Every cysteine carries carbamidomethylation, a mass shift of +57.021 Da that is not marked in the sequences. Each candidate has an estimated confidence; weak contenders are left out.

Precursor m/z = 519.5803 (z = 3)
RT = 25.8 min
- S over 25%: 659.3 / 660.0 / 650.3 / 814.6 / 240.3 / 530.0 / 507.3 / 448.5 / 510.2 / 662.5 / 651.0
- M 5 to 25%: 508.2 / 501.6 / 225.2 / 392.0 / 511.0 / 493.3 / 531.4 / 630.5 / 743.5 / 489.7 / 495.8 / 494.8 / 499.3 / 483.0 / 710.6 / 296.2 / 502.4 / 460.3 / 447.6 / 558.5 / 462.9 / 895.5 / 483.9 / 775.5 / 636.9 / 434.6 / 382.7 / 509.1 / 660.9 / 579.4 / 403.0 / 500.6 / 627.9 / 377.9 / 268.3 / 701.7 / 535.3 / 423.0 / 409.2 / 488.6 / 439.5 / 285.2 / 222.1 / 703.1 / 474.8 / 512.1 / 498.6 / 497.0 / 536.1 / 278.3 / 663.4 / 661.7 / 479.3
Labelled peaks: y2 +SK[Label:13C(6)] 240.3 | y5 +GSD 499.3 | y6 +Y 662.5 | y7 +L 775.5 | y11^2 636.9 | y12^2 +F 710.6 | b2 +HF 285.2 | b4 +IH 535.3 | b6^2 +SC 392.0 | b7 +L 895.5 | b7^2 448.5 | b8^2 +Y 530.0 | b9^2 +G 558.5 | b11^2 +SD 659.3 | b12^2 +S 703.1 | b7-18^2 439.5 | b11-18^2 650.3 | a4 507.3 | y6 iso1 663.4
Ranked matches: {"HFIHSCLYGSDSK[Label:13C(6)]": 0.99}
Modified residues: a heavy SILAC label on K13
Chemical formula: C62[13C]6H99N19O21S
Precursor mass error: +0.4 ppm
Explained intensity: 40%
Backbone bonds with an ion: 9 of 12
Protein: U3 small nucleolar RNA-associated protein NOL7 (Nol7, Q9D7Z3)
Observed mass: 1555.719 Da

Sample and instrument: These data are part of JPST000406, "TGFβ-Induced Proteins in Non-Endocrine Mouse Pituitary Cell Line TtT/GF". Derived from Mus musculus. The proteins underwent trypsin digestion. Instrument | LTQ Orbitrap. Fragment m/z values are accurate only to about 0.5.